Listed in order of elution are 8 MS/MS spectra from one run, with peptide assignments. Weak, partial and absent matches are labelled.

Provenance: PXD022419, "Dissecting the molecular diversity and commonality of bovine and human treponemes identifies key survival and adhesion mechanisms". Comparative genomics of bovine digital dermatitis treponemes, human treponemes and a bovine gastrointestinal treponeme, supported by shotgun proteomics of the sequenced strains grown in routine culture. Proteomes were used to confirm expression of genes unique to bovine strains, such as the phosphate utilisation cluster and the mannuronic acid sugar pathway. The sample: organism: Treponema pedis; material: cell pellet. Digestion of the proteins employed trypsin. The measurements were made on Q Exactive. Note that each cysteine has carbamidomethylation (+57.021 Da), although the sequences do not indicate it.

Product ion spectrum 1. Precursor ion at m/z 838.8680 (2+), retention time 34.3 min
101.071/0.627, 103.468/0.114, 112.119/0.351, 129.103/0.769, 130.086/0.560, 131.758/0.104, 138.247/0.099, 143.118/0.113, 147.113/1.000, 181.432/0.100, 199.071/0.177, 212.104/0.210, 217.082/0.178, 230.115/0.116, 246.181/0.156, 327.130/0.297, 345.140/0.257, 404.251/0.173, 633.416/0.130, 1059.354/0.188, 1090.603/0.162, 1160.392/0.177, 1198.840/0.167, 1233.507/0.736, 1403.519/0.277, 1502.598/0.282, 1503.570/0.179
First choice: DTQVSCCGETLSAVK and a sodium ion in place of a proton (+21.982 Da), position not fixed by the fragments (highly likely, 90%)
Assigned peaks:
101.071: immonium Q
129.103: y_1-H2O
130.086: y_1-NH3
147.113: y_1
199.071: b_2-H2O
212.104: internal TQ-H2O
217.082: b_2
230.115: internal TQ
246.181: y_2
327.130: b_3-H2O
345.140: b_3
404.251: y_4
1059.354: b_9
1160.392: b_10
1233.507: y_11

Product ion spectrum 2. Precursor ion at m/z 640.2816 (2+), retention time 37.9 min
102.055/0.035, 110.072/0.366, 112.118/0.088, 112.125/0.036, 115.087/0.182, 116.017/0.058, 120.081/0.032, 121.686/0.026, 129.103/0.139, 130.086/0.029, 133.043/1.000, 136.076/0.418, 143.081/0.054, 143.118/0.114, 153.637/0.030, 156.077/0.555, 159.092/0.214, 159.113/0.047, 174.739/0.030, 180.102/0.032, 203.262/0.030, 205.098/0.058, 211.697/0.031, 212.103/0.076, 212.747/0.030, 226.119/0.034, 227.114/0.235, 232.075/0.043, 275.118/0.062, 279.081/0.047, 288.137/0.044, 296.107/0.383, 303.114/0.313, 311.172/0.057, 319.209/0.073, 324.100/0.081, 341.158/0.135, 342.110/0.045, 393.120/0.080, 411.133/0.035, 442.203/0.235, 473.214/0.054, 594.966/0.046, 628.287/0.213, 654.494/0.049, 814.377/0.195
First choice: AACYSVWTNAH (almost certain, 99%)
Precursor mass error: +2.7 ppm
Residues the ladder does not order: S5-V6
Assigned peaks:
110.072: immonium H
115.087: a_2
133.043: immonium C(cam)
136.076: immonium Y
143.081: b_2
156.077: y_1
159.092: immonium W
227.114: y_2
232.075: internal AC
275.118: a_3
288.137: internal WT
296.107: internal CY-CO
303.114: b_3
324.100: internal CY
341.158: y_3
411.133: internal CYS
442.203: y_4
473.214: internal WTNA
628.287: y_5
814.377: y_7

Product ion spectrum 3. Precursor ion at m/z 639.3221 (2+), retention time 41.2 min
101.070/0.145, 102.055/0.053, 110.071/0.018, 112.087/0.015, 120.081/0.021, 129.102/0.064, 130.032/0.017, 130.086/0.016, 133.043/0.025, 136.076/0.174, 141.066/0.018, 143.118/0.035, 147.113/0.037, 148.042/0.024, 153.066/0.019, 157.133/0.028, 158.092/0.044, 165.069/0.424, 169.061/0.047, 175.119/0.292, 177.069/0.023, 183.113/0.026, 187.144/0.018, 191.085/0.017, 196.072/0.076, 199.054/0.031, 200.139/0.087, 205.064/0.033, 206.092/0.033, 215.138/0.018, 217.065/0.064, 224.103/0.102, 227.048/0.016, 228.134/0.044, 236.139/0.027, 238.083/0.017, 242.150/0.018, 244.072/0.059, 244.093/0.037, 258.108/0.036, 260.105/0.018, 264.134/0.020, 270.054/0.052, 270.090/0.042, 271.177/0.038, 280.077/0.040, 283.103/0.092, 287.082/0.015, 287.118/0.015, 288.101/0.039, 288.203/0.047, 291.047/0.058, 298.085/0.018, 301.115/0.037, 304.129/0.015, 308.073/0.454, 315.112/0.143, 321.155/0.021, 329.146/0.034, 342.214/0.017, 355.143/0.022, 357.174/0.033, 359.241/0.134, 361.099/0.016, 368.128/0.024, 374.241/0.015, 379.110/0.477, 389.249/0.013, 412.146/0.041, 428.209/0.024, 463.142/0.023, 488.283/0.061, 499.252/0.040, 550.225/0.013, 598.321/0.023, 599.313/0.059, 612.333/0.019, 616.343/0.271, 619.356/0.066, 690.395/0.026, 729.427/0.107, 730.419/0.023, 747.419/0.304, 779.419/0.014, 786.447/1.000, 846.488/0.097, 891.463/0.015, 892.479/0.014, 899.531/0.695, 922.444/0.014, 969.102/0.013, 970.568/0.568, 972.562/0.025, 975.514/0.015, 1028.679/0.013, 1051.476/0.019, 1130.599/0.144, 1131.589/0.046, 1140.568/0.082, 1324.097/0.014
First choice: EGNEVGAMVTLR with an M+2 precursor (highly likely, 85%); else something else (less likely, 15%)
Residues the ladder does not order: E1-N3, M8-V9
Assigned peaks:
102.055: a_1
112.087: immonium R-NH3
158.092: y_1-NH3
169.061: b_2-H2O
175.119: y_1
271.177: y_2-NH3
283.103: b_3-H2O
288.203: y_2
301.115: b_3
389.249: y_3
412.146: b_4-H2O
619.356: y_5
690.395: y_6
747.419: y_7
846.488: y_8
975.514: y_9

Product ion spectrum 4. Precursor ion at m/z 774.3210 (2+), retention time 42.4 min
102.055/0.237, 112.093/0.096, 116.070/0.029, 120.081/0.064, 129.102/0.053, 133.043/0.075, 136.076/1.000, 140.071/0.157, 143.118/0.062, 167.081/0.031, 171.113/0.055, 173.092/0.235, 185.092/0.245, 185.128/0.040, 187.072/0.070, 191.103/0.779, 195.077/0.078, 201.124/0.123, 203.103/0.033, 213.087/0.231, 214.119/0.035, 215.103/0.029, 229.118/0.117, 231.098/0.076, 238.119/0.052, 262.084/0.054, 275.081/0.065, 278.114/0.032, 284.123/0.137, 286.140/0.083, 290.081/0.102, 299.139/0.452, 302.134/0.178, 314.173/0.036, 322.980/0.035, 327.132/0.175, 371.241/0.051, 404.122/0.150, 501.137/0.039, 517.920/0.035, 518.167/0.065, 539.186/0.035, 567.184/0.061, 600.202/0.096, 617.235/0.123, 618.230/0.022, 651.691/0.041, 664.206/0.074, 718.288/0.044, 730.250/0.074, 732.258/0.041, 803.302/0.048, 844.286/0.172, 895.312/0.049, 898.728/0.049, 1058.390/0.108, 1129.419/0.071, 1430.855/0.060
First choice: YYGGCENVDAVETA (highly likely, 90%)
Precursor mass error: +1.8 ppm
Residues the ladder does not order: G3-E6, V8-D9, V11-E12, T13-A14
Assigned peaks:
102.055: immonium E
133.043: immonium C(cam)
136.076: immonium Y
143.118: internal AV-CO
171.113: internal AV
173.092: y_2-H2O
187.072: internal DA
191.103: y_2
201.124: internal VE-CO
203.103: internal ET-CO
213.087: internal ET-H2O
214.119: internal NV
215.103: internal VD
229.118: internal VE
231.098: internal ET
262.084: internal CE-CO
275.081: internal GGC
278.114: internal YGG
286.140: internal VDA
290.081: internal CE
299.139: a_2
302.134: y_3-H2O
327.132: b_2
404.122: internal CEN
730.250: b_6
844.286: b_7
1058.390: b_9
1129.419: b_10

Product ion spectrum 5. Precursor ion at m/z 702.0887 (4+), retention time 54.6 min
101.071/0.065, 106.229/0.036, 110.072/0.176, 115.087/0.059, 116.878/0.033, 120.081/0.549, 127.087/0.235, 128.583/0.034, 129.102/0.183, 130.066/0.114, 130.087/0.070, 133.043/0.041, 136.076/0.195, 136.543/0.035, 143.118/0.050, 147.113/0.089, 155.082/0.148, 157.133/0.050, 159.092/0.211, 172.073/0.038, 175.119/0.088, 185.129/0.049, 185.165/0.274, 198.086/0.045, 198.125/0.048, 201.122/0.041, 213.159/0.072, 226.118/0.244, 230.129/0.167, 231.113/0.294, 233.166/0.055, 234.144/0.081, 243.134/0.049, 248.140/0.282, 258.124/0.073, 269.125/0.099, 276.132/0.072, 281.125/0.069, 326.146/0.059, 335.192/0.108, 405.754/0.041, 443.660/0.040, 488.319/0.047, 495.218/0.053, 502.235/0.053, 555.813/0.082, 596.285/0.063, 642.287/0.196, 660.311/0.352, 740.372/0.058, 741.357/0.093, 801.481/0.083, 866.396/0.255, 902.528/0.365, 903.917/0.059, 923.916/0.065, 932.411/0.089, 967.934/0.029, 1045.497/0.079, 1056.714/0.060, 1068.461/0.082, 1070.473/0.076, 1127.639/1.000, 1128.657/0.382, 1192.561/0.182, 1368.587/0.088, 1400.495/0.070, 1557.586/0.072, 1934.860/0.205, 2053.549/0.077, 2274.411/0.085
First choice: GPGNSVFVLAGSTLHHYSN(deam)GGSGSWTSK (highly likely, 85%); else something else (less likely, 15%)
Precursor mass error: +3.7 ppm
Residues the ladder does not order: G1-P2, G3-N4, S5-L9, S12-H15, H16-Y17, S18-N19, G20-W25
Assigned peaks:
110.072: immonium H
120.081: immonium F
127.087: a_2
129.102: y_1-H2O
130.087: y_1-NH3
136.076: immonium Y
147.113: y_1
155.082: b_2
159.092: y_3-H2O++
234.144: y_2
269.125: internal PGN
326.146: b_4
335.192: y_3
495.218: b_6-NH3
642.287: b_7-NH3
740.372: b_8-H2O
741.357: b_8-NH3
866.396: y_9
903.917: y_17++
932.411: y_18++
967.934: y_19++
1068.461: y_11
1368.587: y_13
1934.860: y_19

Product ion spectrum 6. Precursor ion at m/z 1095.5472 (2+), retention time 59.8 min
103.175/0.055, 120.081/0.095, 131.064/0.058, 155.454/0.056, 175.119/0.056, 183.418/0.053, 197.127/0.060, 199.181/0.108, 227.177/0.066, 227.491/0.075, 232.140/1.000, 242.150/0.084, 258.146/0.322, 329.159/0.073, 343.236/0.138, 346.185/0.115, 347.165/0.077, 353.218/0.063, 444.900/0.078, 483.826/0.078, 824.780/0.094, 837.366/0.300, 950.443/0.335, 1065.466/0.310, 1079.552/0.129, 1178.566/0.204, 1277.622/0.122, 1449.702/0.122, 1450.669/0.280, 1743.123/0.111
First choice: ILSGLQEGDVLDITSTSNN(deam)GR (highly likely, 95%)
Precursor mass error: -0.6 ppm
Residues the ladder does not order: S3-E7, G8-D9, T14-N18
Assigned peaks:
175.119: y_1
199.181: a_2
227.177: b_2
232.140: y_2
242.150: internal LQ
258.146: internal LSG
347.165: y_3
353.218: b_4-H2O
837.366: y_8
950.443: y_9
1065.466: y_10
1178.566: y_11
1277.622: y_12
1449.702: y_14

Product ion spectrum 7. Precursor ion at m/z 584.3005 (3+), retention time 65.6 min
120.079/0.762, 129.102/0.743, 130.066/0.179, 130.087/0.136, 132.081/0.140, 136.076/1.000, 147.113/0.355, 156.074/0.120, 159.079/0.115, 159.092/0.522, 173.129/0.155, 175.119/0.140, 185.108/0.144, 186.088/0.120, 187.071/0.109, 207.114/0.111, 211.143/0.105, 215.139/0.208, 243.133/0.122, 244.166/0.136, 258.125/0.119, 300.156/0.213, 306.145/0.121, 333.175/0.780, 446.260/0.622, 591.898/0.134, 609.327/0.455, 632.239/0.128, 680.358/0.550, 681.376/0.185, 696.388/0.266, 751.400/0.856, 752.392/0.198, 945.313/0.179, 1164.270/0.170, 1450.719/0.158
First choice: WAANASLGDIAAYLGEK with an M+1 precursor (highly likely, 90%)
Residues the ladder does not order: W1-A2, A3-I10, G15-E16
Assigned peaks:
129.102: y_1-H2O
130.066: y_2-NH3++
130.087: y_1-NH3
136.076: immonium Y
147.113: y_1
159.092: immonium W
186.088: internal AN
187.071: internal GE
258.125: b_2
300.156: internal DIA
306.145: internal AAY
333.175: y_3
446.260: y_4
609.327: y_5
680.358: y_6
751.400: y_7

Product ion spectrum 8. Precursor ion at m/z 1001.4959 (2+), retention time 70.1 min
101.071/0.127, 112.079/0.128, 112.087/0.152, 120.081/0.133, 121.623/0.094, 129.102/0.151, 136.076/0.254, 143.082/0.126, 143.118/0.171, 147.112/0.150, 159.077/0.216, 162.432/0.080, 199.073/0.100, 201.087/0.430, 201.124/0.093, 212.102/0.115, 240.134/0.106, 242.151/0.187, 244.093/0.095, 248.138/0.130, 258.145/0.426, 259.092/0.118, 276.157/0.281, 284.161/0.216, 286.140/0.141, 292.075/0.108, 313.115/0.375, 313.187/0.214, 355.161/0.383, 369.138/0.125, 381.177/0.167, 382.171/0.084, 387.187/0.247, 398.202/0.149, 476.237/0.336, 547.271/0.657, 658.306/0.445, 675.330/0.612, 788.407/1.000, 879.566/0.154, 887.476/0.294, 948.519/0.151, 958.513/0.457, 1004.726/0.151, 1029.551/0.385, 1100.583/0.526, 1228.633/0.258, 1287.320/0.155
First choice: QDGIASAEQ(deam)QAAGIIAEAEK with an M+1 precursor (less likely, 25%); else Q(deam)DGIASAEQQAAGIIAEAEK with an M+1 precursor (less likely, 20%); else something else (about even, 55%)
Assigned peaks (top candidate):
101.071: a_1
129.102: y_1-H2O
147.112: y_1
242.151: internal GIA
244.093: b_2
258.145: y_2-H2O
276.157: y_2
286.140: internal DGI
313.187: internal AAGI
476.237: y_4
547.271: y_5
1100.583: y_11